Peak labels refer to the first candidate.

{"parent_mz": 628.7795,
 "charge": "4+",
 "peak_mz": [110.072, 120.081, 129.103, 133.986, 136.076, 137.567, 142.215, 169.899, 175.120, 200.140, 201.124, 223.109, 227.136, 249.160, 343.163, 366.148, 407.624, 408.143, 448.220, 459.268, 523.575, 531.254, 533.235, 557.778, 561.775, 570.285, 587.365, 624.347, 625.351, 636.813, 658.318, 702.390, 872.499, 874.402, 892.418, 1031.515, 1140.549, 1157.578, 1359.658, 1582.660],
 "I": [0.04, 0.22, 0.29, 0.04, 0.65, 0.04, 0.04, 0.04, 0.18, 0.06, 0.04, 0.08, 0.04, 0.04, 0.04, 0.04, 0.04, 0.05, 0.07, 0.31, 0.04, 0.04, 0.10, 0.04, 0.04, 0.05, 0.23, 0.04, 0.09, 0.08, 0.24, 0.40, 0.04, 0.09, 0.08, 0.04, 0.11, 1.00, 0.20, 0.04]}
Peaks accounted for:
- y1+ +R, 175.12
- y4+ +GQV, 459.27
- y5+ +K, 587.37
- y6+ +D, 702.39
- y8+ +AV, 872.50
- b6+, 658.32
- b8+ +FS, 892.42
- y12-H3PO4++, 636.81
- y13-H3PO4+, 1359.66
- b8-H2O+, 874.40
- imm(F), 120.08
- imm(Y), 136.08
Potential peptides:
1. TDGRVEFSYSS(ph)TDDAVDKGQVR | 50%
2. TDGRVEFSYSST(ph)DDAVDKGQVR | 30%
3. something else | 20%
Localization is not certain.
From protein: Ig-like domain-containing protein (A0A913Y702)
Observed mass: 2511.089 Da

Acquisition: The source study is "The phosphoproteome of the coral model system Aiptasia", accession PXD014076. organism=Exaiptasia diaphana. Experimental condition: material: whole anemones; extract: TiO2 phosphopeptide enrichment after high pH fractionation. Cleaved with trypsin. The software merged each recognised isotope cluster into one peak at charge 1.